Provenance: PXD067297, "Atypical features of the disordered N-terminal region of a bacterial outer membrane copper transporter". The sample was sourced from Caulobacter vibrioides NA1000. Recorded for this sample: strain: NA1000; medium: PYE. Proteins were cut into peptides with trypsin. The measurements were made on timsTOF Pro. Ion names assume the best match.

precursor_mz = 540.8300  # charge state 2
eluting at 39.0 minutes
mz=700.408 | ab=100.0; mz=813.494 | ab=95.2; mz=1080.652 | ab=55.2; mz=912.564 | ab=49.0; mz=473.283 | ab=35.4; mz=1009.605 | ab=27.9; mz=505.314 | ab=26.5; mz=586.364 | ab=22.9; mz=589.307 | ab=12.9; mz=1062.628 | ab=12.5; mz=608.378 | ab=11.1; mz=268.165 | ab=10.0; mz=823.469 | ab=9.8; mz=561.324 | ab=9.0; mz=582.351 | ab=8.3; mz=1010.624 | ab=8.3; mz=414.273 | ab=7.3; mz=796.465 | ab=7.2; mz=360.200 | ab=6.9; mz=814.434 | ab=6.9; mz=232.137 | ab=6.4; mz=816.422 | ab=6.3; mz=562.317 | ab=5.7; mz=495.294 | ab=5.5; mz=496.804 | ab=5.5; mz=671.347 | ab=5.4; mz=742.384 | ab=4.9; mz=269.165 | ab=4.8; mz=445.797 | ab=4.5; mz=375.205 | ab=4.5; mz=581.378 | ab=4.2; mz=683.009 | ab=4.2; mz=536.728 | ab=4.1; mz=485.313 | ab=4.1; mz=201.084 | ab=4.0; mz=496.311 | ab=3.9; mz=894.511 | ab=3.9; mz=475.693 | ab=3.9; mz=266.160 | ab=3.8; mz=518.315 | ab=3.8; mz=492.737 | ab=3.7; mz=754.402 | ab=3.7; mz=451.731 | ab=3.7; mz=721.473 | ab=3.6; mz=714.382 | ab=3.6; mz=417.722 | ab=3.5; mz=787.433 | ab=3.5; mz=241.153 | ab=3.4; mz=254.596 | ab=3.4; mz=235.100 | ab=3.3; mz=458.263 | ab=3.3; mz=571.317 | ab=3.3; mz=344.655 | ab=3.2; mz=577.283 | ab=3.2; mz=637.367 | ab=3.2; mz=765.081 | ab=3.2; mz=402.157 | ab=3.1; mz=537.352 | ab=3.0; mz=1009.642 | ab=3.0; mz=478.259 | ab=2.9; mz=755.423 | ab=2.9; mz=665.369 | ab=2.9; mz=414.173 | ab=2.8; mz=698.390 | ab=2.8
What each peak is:
232.137	y2 +GR
360.200	y3 +Q
473.283	y4 +L
586.364	y5 +L
700.408	y6 +N
813.494	y7 +I
912.564	y8 +V
1009.605	y9 +P
505.314	y9(2+)
268.165	b3 +APV
495.294	b5 +IN
608.378	b6 +L
796.465	y7-NH3
496.804	y9-NH3(2+)
478.259	b5-NH3
1080.652	parent
Interpretation: APVINLLQGR
Est. probability: 99%
Mods: none
Elemental formula: C48H85N15O13
Calculated monoisotopic mass: 1079.6451 Da
Error: +0.3 ppm
Intensity explained: 67%
Backbone bonds with an ion: 8 of 9
Protein match: Type II secretion pathway protein L (CCNA_00180, A0A0H3C657)
Order not fixed by the main ion series: G9-R10